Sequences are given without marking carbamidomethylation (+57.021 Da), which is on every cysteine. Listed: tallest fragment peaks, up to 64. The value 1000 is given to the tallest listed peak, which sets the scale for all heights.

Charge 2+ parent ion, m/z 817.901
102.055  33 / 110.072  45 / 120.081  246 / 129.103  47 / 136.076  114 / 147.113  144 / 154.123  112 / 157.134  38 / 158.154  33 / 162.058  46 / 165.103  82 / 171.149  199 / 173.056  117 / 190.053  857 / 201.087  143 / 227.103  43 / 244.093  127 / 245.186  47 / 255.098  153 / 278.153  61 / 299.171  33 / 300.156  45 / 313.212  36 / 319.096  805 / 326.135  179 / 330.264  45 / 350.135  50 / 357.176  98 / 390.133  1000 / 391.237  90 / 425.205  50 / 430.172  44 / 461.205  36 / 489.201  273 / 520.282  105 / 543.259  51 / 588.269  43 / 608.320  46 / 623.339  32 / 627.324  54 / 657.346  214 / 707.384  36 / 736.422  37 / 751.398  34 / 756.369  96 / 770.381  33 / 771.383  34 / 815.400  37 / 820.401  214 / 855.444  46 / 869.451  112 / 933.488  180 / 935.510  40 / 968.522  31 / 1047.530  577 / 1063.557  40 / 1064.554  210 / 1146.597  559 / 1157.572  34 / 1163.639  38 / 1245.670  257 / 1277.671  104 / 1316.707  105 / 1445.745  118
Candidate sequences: {"(+42.01)-M(+15.99)EAVVNLYHELMK": "confident"}
Modified residues: acetylation on the N-terminus and oxidation on M1
Formula: C72H115N17O22S2
Calculated mass: 1633.7844 Da
Bond coverage: 12 of 12
Taxon: Mus musculus
Precursor neutral mass: 1633.787 Da
Order not fixed by the main ion series: none
Peaks accounted for:
ion	m/z
immonium E	102.055
immonium H	110.072
y_1-18	129.103
immonium Y	136.076
y_1	147.113
a_1	162.058
b_1	190.053
internal EA	201.087
b_2-64	255.098
y_2	278.153
internal EAV	300.156
b_2	319.096
b_3-64	326.135
b_3	390.133
y_3	391.237
b_4-64	425.205
internal YHE	430.172
a_4	461.205
b_4	489.201
y_4	520.282
internal LYHE	543.259
b_5	588.269
y_10(2+)	623.339
y_5	657.346
b_7-64	751.398
b_7	815.400
y_6	820.401
y_7	933.488
y_8	1047.530
y_9	1146.597
y_10	1245.670
y_11	1316.707
y_12	1445.745

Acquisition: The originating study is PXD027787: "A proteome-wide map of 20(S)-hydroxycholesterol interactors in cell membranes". The sample under study is from Mus musculus. Biotinylated probe pulldowns from NIH3T3 cell lysates; on-bead reduction, alkylation and trypsin digestion; C18 stage-tip desalting; TMT6/TMT10 labelling or label-free; Orbitrap Eclipse with real-time search and Q Exactive HF. The sample: strain: NIH3T3; material: cell lysate; extract: biotinylated 20(S)-hydroxycholesterol probe pulldown. enzyme=trypsin. The fragments were produced by HCD.